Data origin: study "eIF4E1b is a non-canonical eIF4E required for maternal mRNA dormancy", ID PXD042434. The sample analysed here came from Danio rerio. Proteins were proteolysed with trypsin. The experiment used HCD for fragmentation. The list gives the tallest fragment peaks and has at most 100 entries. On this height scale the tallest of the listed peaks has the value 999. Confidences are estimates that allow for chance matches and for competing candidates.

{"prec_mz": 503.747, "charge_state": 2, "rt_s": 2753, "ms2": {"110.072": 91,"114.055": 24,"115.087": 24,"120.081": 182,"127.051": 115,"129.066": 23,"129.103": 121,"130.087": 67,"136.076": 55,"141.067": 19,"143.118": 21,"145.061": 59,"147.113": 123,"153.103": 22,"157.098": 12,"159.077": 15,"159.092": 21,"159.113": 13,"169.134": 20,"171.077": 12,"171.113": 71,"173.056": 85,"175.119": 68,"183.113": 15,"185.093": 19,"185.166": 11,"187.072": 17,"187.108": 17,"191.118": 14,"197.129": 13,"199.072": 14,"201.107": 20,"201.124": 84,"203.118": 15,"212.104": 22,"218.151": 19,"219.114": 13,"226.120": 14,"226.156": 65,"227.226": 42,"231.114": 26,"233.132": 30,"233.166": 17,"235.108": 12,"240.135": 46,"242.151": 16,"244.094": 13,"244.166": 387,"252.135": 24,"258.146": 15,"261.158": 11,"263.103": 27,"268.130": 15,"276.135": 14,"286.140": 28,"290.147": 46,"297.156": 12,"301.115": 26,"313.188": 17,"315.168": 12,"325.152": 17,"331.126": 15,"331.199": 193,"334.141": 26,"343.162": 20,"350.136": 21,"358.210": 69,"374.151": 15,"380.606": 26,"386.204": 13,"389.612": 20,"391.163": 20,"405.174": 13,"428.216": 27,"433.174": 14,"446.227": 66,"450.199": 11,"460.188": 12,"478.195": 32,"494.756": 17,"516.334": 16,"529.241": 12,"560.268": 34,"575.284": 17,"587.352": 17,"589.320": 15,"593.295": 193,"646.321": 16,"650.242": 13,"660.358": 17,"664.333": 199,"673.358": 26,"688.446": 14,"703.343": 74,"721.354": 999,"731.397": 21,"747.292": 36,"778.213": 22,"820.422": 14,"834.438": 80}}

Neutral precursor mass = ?
The m/z less the proton mass (1.00728), all multiplied by 2, is 1005.479 Da.

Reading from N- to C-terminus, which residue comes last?
K = lysine.

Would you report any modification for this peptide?
Yes. On the peptide: oxidation on M8.

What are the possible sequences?
1. DGLGADAM[Oxidation]IK, probability 99%

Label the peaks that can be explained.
{"129.066": "internal GA", "129.103": "y1-H2O", "130.087": "y1-NH3", "143.118": "internal GL-CO", "145.061": "a2", "147.113": "y1", "159.077": "internal AD-CO", "171.113": "internal GL", "173.056": "b2", "187.072": "internal AD", "242.151": "internal LGA", "244.094": "internal GAD", "258.146": "a3", "268.130": "b3-H2O", "286.140": "b3", "297.156": "y5^2+", "315.168": "a4", "325.152": "b4-H2O", "343.162": "b4", "446.227": "y9^2+", "575.284": "y5-H2O", "593.295": "y5", "646.321": "y6-H2O", "664.333": "y6", "703.343": "y7-H2O", "721.354": "y7", "747.292": "b8", "834.438": "y8"}